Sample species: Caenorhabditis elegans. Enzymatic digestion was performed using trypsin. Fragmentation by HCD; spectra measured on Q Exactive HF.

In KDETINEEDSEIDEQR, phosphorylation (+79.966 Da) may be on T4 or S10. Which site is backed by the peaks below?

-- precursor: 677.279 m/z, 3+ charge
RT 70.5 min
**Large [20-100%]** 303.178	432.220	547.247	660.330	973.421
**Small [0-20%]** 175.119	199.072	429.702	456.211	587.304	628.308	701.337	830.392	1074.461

The evidence from b5+ at 587.304, b7+ at 830.392 and b9+ at 1074.461 fits S10 and not T4. The site of modification is S10; the peptide is KDETINEEDS(ph)EIDEQR.

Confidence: confident
Fragment ions:
- y4+, 547.247
- y3+, 432.220
- y2+, 303.178
- y5+, 660.330
- y8-H3PO4+, 973.421
- y1+, 175.119
- b5+, 587.304
- b7+, 830.392
- b9+, 1074.461
- y7-H3PO4++, 429.702
- b4-H2O+, 456.211